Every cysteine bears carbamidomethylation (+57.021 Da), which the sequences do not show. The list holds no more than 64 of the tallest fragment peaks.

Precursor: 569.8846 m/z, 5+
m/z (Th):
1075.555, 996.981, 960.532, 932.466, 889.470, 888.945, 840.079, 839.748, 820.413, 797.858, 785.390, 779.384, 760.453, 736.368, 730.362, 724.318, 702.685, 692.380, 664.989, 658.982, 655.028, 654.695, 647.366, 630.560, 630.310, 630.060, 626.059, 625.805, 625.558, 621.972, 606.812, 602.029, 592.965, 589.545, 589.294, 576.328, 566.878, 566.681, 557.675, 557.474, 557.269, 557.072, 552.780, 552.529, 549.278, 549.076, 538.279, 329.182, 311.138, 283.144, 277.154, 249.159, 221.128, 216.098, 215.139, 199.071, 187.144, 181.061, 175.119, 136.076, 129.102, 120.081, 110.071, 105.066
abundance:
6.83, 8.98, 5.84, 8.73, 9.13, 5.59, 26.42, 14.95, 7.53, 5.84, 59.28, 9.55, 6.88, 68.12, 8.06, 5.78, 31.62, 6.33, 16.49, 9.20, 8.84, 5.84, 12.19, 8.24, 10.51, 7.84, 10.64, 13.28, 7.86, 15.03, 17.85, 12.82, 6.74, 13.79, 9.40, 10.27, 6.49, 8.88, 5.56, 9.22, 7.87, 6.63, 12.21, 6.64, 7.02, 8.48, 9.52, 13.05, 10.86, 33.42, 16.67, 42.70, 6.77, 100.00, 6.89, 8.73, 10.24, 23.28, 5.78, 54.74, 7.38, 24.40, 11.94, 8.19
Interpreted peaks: 216.10 -> b2 | 736.37 -> y19+++ | 785.39 -> y20+++ | 136.08 -> Y immonium | 249.16 -> internal IY-CO | 283.14 -> internal YF-CO | 702.69 -> y18+++ | 840.08 -> y21+++ M+1 | 120.08 -> F immonium | 606.81 -> y10++ | 277.15 -> internal IY | 664.99 -> y17+++ | 621.97 -> y16+++ | 839.75 -> y21+++ | 329.18 -> b3 | 647.37 -> y5 | 110.07 -> H immonium | 311.14 -> internal YF | 576.33 -> y4 | 187.14 -> internal TL-CO | 538.28 -> y9++ | 996.98 -> y17++ | 199.07 -> b2-NH3 | 932.47 -> y16++ | 820.41 -> y14++ | 215.14 -> internal TL | 760.45 -> y6 | 1075.56 -> y9 | 592.97 -> y15+++ | 960.53 -> y8 | 175.12 -> y1 | 888.95 -> y15++
Peptide candidates:
1. SQIYFTLESHENALHDAEIACKLR 0.99
Mods: only the fixed ones
Molecular formula: C124H193N35O40S
Error: +0.0 ppm
Intensity explained: 70%
Measured neutral mass: 2844.387 Da
Order taken from the database: S1-Q2, E11-L14, A17-E18, C21-L23

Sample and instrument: Sample conditions: run type: standard. How were the ions fragmented? By HCD. The sample consists of synthetic peptides.